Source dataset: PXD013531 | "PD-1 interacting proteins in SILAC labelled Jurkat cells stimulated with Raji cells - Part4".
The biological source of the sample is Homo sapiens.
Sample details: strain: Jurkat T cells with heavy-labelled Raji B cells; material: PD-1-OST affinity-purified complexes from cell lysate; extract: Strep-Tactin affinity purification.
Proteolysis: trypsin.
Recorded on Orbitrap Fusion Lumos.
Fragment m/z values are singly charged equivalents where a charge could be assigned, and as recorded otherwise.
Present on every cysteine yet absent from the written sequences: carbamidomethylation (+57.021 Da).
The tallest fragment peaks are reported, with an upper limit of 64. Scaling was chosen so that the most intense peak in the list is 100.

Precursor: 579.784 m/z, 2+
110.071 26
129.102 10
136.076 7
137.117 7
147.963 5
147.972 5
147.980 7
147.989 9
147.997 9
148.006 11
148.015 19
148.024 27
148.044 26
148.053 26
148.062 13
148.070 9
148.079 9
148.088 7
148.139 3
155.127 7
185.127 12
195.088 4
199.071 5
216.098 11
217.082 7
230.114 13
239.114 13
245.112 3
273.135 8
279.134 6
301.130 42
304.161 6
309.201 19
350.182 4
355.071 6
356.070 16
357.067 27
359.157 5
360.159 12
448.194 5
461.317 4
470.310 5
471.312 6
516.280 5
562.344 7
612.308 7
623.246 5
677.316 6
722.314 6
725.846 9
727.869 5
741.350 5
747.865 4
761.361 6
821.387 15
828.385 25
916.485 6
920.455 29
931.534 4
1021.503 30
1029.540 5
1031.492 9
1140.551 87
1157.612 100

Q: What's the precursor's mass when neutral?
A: 1157.553 Da, i.e. (m/z − 1.00728) × 2.

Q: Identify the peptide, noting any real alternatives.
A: HTVVVYCDR(+10) - 0.99

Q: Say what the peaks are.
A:
imm(H)	110.071
imm(Y)	136.076
y1	185.127
b2	239.114
y4	623.246
y5	722.314
y6	821.387
y7	920.455
y8	1021.503

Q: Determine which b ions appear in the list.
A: b2.

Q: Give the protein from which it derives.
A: Dephospho-CoA kinase domain-containing protein (DCAKD, Q8WVC6), residues 129 to 137.